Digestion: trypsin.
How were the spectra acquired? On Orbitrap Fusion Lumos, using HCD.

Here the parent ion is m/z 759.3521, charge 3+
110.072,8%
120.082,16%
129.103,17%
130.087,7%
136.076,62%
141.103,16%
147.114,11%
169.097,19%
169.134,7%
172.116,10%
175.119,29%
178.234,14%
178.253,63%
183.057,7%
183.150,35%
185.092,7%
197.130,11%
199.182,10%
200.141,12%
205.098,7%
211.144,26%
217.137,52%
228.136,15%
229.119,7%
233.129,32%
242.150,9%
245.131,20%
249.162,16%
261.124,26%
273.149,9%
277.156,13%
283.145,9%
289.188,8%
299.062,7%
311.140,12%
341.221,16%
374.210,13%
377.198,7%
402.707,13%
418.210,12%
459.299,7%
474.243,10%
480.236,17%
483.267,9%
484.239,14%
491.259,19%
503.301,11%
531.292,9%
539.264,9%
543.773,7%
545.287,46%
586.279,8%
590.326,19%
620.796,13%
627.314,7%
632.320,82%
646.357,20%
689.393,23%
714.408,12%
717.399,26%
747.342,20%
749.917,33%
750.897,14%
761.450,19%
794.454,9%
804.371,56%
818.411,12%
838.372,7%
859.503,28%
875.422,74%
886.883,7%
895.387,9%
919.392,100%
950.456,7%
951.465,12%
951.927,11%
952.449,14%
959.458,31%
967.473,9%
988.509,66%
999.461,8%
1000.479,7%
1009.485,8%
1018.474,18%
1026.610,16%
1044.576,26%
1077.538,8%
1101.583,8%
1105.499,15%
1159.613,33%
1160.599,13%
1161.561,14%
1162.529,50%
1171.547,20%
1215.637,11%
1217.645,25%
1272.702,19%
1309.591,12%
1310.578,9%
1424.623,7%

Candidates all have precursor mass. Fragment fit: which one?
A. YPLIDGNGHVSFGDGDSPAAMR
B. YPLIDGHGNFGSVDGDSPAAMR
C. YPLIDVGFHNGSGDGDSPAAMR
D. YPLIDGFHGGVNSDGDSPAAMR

B fits best.

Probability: 99%
Peak assignments: 919.392 y9 | 632.320 y6 | 136.076 imm. Y | 804.371 y8 | 1162.529 y12 | 545.287 y5 | 233.129 a2 | 175.119 y1 | 261.124 b2 | 1171.547 b11 | 747.342 y7 | 1018.474 y10 | 120.082 imm. F | 1105.499 y11 | 484.239 b9++ | 620.796 b12-H2O++ | 374.210 b3 | 418.210 b8-H2O++ | 1309.591 y13 | 951.927 y19++ | 273.149 y5++ | 895.387 y18++ | 967.473 b9 | 999.461 y20-H2O++ | 110.072 imm. H | 586.279 b11++ | 886.883 y18-NH3++ | 377.198 y3
Looks chimeric with: FGVNIIGGDTVSSPR (2+), giving 205.098 b2 | 531.292 b5 | 646.357 y6 | 875.422 y9 | 988.509 y10 | 1160.599 b12 | 1215.637 y12